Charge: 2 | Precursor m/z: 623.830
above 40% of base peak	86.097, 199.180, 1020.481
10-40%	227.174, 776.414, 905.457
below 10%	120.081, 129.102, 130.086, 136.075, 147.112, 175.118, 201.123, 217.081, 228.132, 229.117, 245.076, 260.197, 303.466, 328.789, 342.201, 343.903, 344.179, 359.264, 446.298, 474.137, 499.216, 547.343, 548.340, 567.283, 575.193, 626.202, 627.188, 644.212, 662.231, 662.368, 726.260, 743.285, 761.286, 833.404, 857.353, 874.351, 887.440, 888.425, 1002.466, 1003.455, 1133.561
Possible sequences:
  LIDENDTSVLK 0.99
Mods: none
Explained intensity: 90%
Cleavages seen: 10 of 10
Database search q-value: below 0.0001
From protein: UDP-N-acetylmuramate--L-alanine ligase (murC, A0ABM5LZY5)
Species: Bacillus atrophaeus
Measured neutral mass: 1245.645 Da
Order not shown by the fragments: none
Ions assigned: a_2 (199.18), immonium L/I (86.10), y_9 (1020.48), b_2 (227.17), y_8 (905.46), y_7 (776.41), y_5 (547.34), y_2 (260.20), y_1 (147.11), y_10 (1133.56), y_1-H2O (129.10), b_3 (342.20), y_4 (446.30), y_6 (662.37), DE internal (245.08), y_9-NH3 (1003.46), y_1-NH3 (130.09), y_9-H2O (1002.47), y_3 (359.26), ID internal (229.12), y_8-H2O (887.44), DT internal (217.08), ID-CO internal (201.12), y_8-NH3 (888.43), y_10++ (567.28)

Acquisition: Sample organism: Bacillus atrophaeus ATCC 9372. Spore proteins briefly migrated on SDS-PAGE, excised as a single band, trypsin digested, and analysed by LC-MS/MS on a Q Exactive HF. The enzyme used for digestion was trypsin. The measurements were made on Q Exactive HF.